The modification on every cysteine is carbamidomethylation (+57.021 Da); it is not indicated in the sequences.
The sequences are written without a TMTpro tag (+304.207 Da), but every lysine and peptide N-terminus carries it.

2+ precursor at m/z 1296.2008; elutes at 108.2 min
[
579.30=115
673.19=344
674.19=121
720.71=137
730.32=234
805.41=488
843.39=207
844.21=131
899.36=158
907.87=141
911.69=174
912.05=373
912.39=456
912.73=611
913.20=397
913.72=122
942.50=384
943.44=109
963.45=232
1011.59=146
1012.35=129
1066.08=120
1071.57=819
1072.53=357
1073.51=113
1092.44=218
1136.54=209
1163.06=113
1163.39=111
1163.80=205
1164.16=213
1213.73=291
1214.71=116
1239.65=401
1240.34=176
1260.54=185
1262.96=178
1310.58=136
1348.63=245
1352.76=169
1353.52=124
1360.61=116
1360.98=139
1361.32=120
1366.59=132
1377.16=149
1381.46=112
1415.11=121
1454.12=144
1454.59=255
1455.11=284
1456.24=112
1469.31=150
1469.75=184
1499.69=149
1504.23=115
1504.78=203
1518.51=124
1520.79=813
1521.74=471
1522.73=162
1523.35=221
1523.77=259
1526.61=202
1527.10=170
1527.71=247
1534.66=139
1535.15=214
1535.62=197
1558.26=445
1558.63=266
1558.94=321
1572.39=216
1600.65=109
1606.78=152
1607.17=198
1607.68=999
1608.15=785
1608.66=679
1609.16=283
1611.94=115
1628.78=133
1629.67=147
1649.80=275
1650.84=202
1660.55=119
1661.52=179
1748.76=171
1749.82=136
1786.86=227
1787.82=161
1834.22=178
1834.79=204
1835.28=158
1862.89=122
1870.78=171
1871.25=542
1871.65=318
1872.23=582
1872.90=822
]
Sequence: DFYIVEPLAFEGTPEQK
P(correct): 0.99
Mods: only the fixed ones | Chemical formula: C109[13C]14H185N21[15N]4O35 | Monoisotopic mass: 2590.3816 Da | Bond coverage: 10 of 16 | Measured neutral mass: 2590.387 Da
Interpreted peaks: y2 (579.30) | y4 (805.41) | y6 (963.45) | y7 (1092.44) | y8 (1239.65) | y9 (1310.58) | y11 (1520.79) | y12 (1649.80) | b3 (730.32) | b4 (843.39) | b5 (942.50) | b6 (1071.57) | b9 (1352.76) | b10 (1499.69) | b11 (1628.78) | b13 (1786.86) | b4 iso1 (844.21) | b5 iso1 (943.44) | b6 iso1 (1072.53) | y11 iso1 (1521.74) | b11 iso1 (1629.67) | y12 iso1 (1650.84) | b13 iso1 (1787.82)

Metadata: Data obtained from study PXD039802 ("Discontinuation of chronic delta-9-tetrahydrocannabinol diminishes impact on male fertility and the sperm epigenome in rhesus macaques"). Biological source: Macaca mulatta. The peptides result from digestion with trypsin. The experiment used Orbitrap Fusion as its mass spectrometer. Fragment masses are of low resolution, good to about 0.5 m/z.